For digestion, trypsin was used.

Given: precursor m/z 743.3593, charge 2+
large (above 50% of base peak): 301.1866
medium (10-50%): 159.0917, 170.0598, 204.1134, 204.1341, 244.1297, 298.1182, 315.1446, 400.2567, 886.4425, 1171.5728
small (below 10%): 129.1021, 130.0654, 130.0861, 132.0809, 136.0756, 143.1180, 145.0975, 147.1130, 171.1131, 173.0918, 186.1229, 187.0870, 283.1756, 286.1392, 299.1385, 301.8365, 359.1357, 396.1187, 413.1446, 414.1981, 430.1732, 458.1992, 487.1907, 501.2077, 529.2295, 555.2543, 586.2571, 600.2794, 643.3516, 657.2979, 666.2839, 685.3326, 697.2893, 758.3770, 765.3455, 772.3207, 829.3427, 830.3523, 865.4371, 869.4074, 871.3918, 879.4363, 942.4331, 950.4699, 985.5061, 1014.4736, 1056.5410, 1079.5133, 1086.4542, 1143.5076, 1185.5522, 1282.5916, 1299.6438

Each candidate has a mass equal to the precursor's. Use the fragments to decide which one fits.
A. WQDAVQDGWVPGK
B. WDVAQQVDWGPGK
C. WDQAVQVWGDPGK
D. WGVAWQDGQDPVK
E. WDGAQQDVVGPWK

Answer: A
Totals of matched b and y ions: 18 for A, 10 for B, 13 for C, 6 for D and 5 for E.

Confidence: 99%
Fragment assignments:
  129.1021 y1-H2O
  130.0861 y1-NH3
  143.1180 int AV-CO
  147.1130 y1
  159.0917 immonium W
  171.1131 int AV
  186.1229 y2-H2O
  204.1341 y2
  283.1756 y3-H2O
  286.1392 int DAV
  298.1182 b2-NH3
  301.1866 y3
  315.1446 b2
  359.1357 int DGW
  400.2567 y4
  413.1446 b3-NH3
  414.1981 int QDAV
  430.1732 b3
  458.1992 int DGWV
  487.1907 int QDGW
  501.2077 b4
  600.2794 b5
  643.3516 y6
  758.3770 y7
  869.4074 y8-NH3
  886.4425 y8
  985.5061 y9
  1056.5410 y10
  1086.4542 b9
  1171.5728 y11
  1185.5522 b10
  1282.5916 b11
  1299.6438 y12